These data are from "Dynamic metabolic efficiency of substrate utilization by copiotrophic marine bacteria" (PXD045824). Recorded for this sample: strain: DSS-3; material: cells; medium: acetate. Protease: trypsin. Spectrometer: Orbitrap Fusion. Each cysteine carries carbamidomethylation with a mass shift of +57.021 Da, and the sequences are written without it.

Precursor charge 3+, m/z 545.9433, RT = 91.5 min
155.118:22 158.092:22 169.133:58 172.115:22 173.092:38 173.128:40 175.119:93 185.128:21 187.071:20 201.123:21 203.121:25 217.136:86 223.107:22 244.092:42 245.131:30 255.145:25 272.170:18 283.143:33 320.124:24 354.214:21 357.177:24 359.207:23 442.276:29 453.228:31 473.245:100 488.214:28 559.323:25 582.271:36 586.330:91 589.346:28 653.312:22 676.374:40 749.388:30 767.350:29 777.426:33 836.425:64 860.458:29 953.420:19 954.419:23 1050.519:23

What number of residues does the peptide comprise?
Its length is 14 residues.

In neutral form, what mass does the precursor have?
Computed: 1634.808 Da. Method: (m/z − 1.00728) × 3.

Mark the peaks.
ion	m/z
y4	473.25
y1	175.12
y5	586.33
a2	217.14
y7	836.43
int. NE	244.09
y6	749.39
b2	245.13
b4	488.21
y2-NH3	255.15
int. NEI	357.18
y3	359.21
y1-NH3	158.09
int. IA	185.13
y2	272.17

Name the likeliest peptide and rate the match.
1. LMNEIAQSYLNSPR, probability 0.99

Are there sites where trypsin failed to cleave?
No site was missed.

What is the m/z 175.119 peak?
The ion observed at m/z 175.119 is y1. It represents the last residue (R), charge 1+.

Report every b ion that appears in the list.
b2 and b4.

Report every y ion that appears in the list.
y1, y2, y3, y4, y5, y6 and y7.